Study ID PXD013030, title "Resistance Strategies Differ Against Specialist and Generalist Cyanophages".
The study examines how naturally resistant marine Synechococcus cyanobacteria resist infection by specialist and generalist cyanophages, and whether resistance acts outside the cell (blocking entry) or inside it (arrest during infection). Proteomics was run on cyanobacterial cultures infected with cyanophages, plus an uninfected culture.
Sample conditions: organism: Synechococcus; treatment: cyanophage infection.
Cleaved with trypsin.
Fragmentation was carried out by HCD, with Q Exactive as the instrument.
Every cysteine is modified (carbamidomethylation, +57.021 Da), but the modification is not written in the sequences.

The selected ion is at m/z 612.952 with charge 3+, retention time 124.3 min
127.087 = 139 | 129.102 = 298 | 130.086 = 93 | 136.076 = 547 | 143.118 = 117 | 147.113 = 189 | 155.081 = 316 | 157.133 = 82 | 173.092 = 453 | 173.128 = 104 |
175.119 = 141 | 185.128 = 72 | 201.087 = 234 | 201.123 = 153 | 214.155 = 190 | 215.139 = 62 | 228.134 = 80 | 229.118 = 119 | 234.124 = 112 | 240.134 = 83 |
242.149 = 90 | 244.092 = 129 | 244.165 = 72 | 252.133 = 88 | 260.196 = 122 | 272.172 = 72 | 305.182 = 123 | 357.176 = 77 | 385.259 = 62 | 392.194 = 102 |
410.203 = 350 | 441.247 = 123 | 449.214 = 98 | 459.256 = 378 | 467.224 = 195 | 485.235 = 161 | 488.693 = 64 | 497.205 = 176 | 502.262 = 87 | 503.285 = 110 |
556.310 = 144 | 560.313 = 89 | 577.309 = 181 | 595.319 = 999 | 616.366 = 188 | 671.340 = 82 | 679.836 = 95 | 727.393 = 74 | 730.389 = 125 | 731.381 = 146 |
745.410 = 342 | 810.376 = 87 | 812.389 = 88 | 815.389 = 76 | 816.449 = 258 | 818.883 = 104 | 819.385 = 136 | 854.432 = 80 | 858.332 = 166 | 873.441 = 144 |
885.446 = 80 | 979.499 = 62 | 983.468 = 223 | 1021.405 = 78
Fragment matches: 147.11: y1, 260.20: y2, 503.29: y4, 616.37: y5, 745.41: y6, 816.45: y7, 979.50: y8, 679.84: y11(2+), 818.88: y13(2+), 201.09: b2, 858.33: b7, 1021.41: b8, 129.10: y1-18, 130.09: y1-17, 727.39: y6-18, 810.38: y13-17(2+), 173.09: a2, 357.18: internal-ELN, 136.08: imm(Y), 819.39: y13(2+) 13C
Possible peptides:
1. AEDYHQNYAELNELK | near certain
Theoretical neutral mass: 1835.8326 Da; Backbone bonds with an ion: 9 of 14; Precursor neutral mass: 1835.834 Da; Order not fixed by the main ion series: A1-E2, D3-Y4, H5-N7, N12-E13